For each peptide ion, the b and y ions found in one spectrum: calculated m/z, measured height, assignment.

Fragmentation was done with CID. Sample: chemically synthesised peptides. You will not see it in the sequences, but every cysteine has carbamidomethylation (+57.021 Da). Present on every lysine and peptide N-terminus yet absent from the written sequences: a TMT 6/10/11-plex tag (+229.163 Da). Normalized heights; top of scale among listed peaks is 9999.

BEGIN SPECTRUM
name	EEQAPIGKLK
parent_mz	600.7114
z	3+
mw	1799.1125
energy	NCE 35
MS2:
188.64 ... 566 <y1 2+>
359.21 ... 3208 <b1>
376.28 ... 5092 <y1>
423.81 ... 2264 <y3 2+>
452.32 ... 7924 <y4 2+>
488.26 ... 4904 <b2>
489.36 ... 3962 <y2>
508.87 ... 944 <y5 2+>
557.39 ... 9999 <y6 2+>
592.91 ... 4150 <y7 2+>
616.31 ... 4340 <b3>
656.94 ... 8681 <y8 2+>
687.35 ... 7167 <b4>
712.93 ... 5283 <b9 2+>
721.46 ... 6225 <y9 2+>
784.40 ... 566 <b5>
897.49 ... 2452 <b6>
903.64 ... 1887 <y4>
954.51 ... 755 <b7>
1016.72 ... 189 <y5>
1113.78 ... 1510 <y6>
1184.81 ... 189 <y7>
END SPECTRUM

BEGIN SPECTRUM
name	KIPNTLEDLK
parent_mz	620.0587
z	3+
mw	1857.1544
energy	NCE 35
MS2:
294.22 ... 1300 <b1 2+>
350.76 ... 1600 <b2 2+>
376.28 ... 1600 <y1>
456.31 ... 1700 <b4 2+>
489.36 ... 5297 <y2>
506.83 ... 2500 <b5 2+>
563.37 ... 1999 <b6 2+>
579.83 ... 500 <y8 2+>
587.43 ... 1500 <b1>
604.39 ... 2099 <y3>
627.89 ... 2099 <b7 2+>
636.37 ... 100 <y9 2+>
685.41 ... 9999 <b8 2+>
700.51 ... 1400 <b2>
733.43 ... 3000 <y4>
741.95 ... 1100 <b9 2+>
846.51 ... 1000 <y5>
911.61 ... 300 <b4>
947.56 ... 500 <y6>
1012.66 ... 100 <b5>
1061.60 ... 100 <y7>
1158.66 ... 1300 <y8>
1271.74 ... 100 <y9>
1369.81 ... 200 <b8>
END SPECTRUM

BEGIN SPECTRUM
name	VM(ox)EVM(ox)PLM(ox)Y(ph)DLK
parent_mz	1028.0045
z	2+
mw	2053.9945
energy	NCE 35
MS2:
329.24 ... 700 <b1>
376.28 ... 2099 <y1>
476.27 ... 800 <b2>
489.36 ... 9999 <y2>
602.80 ... 200 <y7 2+>
604.39 ... 800 <y3>
605.32 ... 2600 <b3>
676.32 ... 1100 <y8 2+>
704.39 ... 5297 <b4>
847.42 ... 1100 <y4>
851.42 ... 6098 <b5>
863.89 ... 600 <y11 2+>
948.47 ... 1899 <b6>
994.45 ... 1400 <y5>
1061.56 ... 900 <b7>
1107.54 ... 900 <y6>
1204.59 ... 7099 <y7>
1208.59 ... 500 <b8>
1351.62 ... 2500 <y8>
1450.69 ... 1000 <y9>
1451.62 ... 700 <b9>
1566.65 ... 3999 <b10>
1579.73 ... 200 <y10>
1679.73 ... 1000 <b11>
1726.77 ... 400 <y11>
END SPECTRUM

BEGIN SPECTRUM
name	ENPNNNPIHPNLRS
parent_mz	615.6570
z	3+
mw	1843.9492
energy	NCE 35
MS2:
293.67 ... 200 <y5 2+>
359.21 ... 300 <b1>
362.20 ... 1800 <y6 2+>
375.24 ... 100 <y3>
418.74 ... 200 <y7 2+>
467.27 ... 2800 <y8 2+>
473.26 ... 2600 <b2>
489.28 ... 400 <y4>
524.29 ... 800 <y9 2+>
570.31 ... 400 <b3>
581.31 ... 2800 <y10 2+>
586.33 ... 9999 <y5>
630.32 ... 2099 <b9 2+>
678.85 ... 100 <b10 2+>
684.35 ... 1200 <b4>
686.86 ... 300 <y12 2+>
723.39 ... 6601 <y6>
735.87 ... 300 <b11 2+>
743.88 ... 200 <y13 2+>
792.41 ... 200 <b12 2+>
798.39 ... 1200 <b5>
836.47 ... 800 <y7>
912.44 ... 3899 <b6>
933.53 ... 2300 <y8>
1047.57 ... 200 <y9>
1122.57 ... 1700 <b8>
END SPECTRUM

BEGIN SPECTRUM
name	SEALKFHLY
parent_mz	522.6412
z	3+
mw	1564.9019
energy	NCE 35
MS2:
182.08 ... 200 <y1>
295.17 ... 1200 <y2>
432.22 ... 1000 <y3>
446.24 ... 400 <b2>
468.78 ... 2800 <y5 2+>
494.32 ... 4399 <b5 2+>
560.84 ... 400 <y7 2+>
567.85 ... 9999 <b6 2+>
579.29 ... 400 <y4>
630.37 ... 200 <b4>
636.38 ... 7201 <b7 2+>
692.92 ... 400 <b8 2+>
END SPECTRUM

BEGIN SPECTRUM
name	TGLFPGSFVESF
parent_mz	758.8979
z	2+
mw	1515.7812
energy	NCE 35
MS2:
253.12 ... 400 <y2>
382.16 ... 400 <y3>
481.23 ... 200 <y4>
501.32 ... 1200 <b3>
628.30 ... 300 <y5>
648.39 ... 9999 <b4>
802.47 ... 200 <b6>
869.40 ... 7499 <y8>
889.50 ... 800 <b7>
1016.47 ... 900 <y9>
1036.57 ... 1400 <b8>
1135.63 ... 1700 <b9>
1264.68 ... 900 <b10>
END SPECTRUM

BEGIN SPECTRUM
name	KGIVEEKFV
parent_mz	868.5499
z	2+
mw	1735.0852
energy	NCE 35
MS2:
428.80 ... 200 <b4 2+>
493.33 ... 200 <b5 2+>
546.83 ... 100 <y7 2+>
557.85 ... 1200 <b6 2+>
575.34 ... 200 <y8 2+>
587.43 ... 4299 <b1>
622.41 ... 5097 <y3>
644.45 ... 1899 <b2>
736.48 ... 7099 <b7 2+>
751.46 ... 5497 <y4>
757.53 ... 3200 <b3>
810.01 ... 9999 <b8 2+>
856.60 ... 1800 <b4>
880.50 ... 1700 <y5>
979.57 ... 3100 <y6>
985.64 ... 4499 <b5>
1092.65 ... 800 <y7>
1114.69 ... 5097 <b6>
1149.67 ... 6000 <y8>
1471.95 ... 100 <b7>
END SPECTRUM